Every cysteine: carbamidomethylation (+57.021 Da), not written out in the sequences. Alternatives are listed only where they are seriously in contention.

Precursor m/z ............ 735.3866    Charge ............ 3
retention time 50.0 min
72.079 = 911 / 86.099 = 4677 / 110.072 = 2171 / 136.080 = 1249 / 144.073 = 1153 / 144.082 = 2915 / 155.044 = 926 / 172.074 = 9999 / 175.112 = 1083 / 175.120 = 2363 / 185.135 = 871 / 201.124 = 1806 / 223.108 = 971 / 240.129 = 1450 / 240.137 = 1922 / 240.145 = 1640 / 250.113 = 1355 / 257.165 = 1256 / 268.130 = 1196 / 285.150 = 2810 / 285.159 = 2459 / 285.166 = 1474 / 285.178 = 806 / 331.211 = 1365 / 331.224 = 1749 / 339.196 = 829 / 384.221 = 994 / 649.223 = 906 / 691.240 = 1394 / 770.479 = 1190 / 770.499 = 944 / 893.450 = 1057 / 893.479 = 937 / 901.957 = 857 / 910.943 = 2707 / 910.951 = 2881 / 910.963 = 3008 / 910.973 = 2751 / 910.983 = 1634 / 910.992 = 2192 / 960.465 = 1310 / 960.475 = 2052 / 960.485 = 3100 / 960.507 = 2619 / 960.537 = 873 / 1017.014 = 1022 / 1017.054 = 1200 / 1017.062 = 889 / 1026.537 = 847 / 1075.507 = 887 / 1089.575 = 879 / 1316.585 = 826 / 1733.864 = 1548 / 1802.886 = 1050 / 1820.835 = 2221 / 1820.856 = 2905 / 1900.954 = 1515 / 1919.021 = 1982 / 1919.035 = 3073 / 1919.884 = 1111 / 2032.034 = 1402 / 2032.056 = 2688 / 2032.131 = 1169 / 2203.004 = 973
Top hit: (+43.01)-QIVSEELAAIVDKFGDDRR, probability 40%
Measured neutral mass: 2203.138 Da
Peak annotations:
72.079 = 911 "imm V" / 86.099 = 4677 "imm L/I" / 110.072 = 2171 "none" / 136.080 = 1249 "none" / 144.073 = 1153 "none" / 144.082 = 2915 "none" / 155.044 = 926 "none" / 172.074 = 9999 "b1" / 175.112 = 1083 "none" / 175.120 = 2363 "y1" / 185.135 = 871 "none" / 201.124 = 1806 "none" / 223.108 = 971 "none" / 240.129 = 1450 "none" / 240.137 = 1922 "none" / 240.145 = 1640 "none" / 250.113 = 1355 "none" / 257.165 = 1256 "a2" / 268.130 = 1196 "b2-NH3" / 285.150 = 2810 "none" / 285.159 = 2459 "b2" / 285.166 = 1474 "none" / 285.178 = 806 "none" / 331.211 = 1365 "none" / 331.224 = 1749 "y2" / 339.196 = 829 "none" / 384.221 = 994 "b3" / 649.223 = 906 "none" / 691.240 = 1394 "none" / 770.479 = 1190 "none" / 770.499 = 944 "none" / 893.450 = 1057 "y7" / 893.479 = 937 "none" / 901.957 = 857 "y16-H2O^2" / 910.943 = 2707 "none" / 910.951 = 2881 "none" / 910.963 = 3008 "y16^2" / 910.973 = 2751 "none" / 910.983 = 1634 "none" / 910.992 = 2192 "none" / 960.465 = 1310 "none" / 960.475 = 2052 "none" / 960.485 = 3100 "y17^2" / 960.507 = 2619 "none" / 960.537 = 873 "none" / 1017.014 = 1022 "none" / 1017.054 = 1200 "y18^2" / 1017.062 = 889 "none" / 1026.537 = 847 "none" / 1075.507 = 887 "none" / 1089.575 = 879 "none" / 1316.585 = 826 "none" / 1733.864 = 1548 "y15" / 1802.886 = 1050 "y16-H2O" / 1820.835 = 2221 "none" / 1820.856 = 2905 "none" / 1900.954 = 1515 "none" / 1919.021 = 1982 "none" / 1919.035 = 3073 "none" / 1919.884 = 1111 "none" / 2032.034 = 1402 "none" / 2032.056 = 2688 "none" / 2032.131 = 1169 "none" / 2203.004 = 973 "none"

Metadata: Sample source (organism): Streptomyces globisporus. The proteins had been digested by trypsin. Instrument | TripleTOF 5600.